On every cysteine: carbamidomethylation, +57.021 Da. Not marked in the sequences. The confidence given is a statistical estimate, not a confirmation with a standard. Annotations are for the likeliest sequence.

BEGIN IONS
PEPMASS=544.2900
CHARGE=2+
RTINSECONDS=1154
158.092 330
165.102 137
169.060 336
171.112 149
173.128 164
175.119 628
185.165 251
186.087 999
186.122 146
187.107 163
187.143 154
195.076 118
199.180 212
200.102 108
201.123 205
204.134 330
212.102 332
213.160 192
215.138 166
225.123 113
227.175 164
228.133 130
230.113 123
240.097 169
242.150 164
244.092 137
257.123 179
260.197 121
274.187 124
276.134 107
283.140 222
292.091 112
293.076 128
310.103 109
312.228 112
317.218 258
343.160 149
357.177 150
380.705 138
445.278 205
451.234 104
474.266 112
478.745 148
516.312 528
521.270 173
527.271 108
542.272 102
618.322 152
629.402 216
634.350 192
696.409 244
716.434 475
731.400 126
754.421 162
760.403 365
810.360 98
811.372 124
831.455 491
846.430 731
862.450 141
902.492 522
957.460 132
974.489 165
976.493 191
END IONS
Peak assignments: y2 (204.134) | y3 (317.218) | y4 (445.278) | y5 (516.312) | y6 (629.402) | y7 (716.434) | y8 (831.455) | y9 (902.492) | b2 (186.087) | b3 (257.123) | y2-H2O (186.122) | y2-NH3 (187.107) | b2-NH3 (169.060) | b3-NH3 (240.097) | a2 (158.092)
Likeliest peptide: ANAN[+0.9840]SLAQLGK
Reliability: 0.99
Alternative assignments: n/a
Calculated mass: 1086.5669 Da | Error: -1.4 ppm | Explained intensity: 38%

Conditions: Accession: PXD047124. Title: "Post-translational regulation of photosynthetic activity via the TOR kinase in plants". Source species: Nicotiana benthamiana. Cleavage enzyme: trypsin. How were the spectra acquired? On Q Exactive, using HCD.